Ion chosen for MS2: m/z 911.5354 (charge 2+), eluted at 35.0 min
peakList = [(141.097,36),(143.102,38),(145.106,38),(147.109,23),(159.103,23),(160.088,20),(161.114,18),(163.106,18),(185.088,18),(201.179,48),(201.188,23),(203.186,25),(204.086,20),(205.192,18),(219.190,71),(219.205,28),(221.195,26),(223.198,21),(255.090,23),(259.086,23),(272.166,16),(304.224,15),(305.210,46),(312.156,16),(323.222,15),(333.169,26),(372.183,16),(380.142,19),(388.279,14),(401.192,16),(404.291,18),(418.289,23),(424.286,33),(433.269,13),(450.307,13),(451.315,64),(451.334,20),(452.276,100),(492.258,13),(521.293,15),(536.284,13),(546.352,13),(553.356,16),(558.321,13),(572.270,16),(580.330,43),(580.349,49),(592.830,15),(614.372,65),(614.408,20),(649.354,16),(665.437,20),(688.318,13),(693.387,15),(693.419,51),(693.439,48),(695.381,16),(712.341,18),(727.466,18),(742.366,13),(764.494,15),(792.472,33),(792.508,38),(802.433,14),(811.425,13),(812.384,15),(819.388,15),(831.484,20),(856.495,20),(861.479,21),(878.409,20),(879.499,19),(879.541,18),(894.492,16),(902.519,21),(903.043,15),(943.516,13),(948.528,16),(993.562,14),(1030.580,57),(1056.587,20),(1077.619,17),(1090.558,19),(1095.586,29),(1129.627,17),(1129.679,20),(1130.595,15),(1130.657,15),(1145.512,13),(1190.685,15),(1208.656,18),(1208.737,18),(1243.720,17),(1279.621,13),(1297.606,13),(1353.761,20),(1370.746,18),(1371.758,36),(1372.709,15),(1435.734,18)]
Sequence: [iTRAQ8plex]-FQLVSSEIYK[iTRAQ8plex] (99%)
PTMs: an iTRAQ 8-plex tag on the N-terminus and an iTRAQ 8-plex tag on K10 | Matched intensity: 33% | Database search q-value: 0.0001 | From protein: glutathione transferase (Ahy_B06g082149, A0A444YMV2) | Residues: 183-192 | Protein's organism: Arachis hypogaea | Observed mass: 1821.056 Da
Fragment assignments:
b1: 452.28
y2: 614.37
y1: 451.32
y6: 1030.58
b3: 693.42
b2: 580.35
cleaved tag: 305.21
b9: 1371.76
b4: 792.47
a1: 424.29
b7: 1095.59
precursor-H2O++: 902.52
b9-H2O: 1353.76
a3: 665.44
y4: 856.50
b8: 1208.66
y3: 727.47
b5: 879.54
y7: 1129.63
b6-H2O: 948.53
b8-H2O: 1190.69
a4: 764.49
y5: 943.52

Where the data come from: Origin (species): Arachis hypogaea. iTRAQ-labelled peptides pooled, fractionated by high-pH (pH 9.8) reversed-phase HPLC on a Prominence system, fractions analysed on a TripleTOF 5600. Recorded for this sample: run type: fraction series; material: shell; extract: high-pH reversed-phase peptide fraction; itraq channels: mixed treatment conditions. The protease used was trypsin. The mass spectrometer was TripleTOF 5600.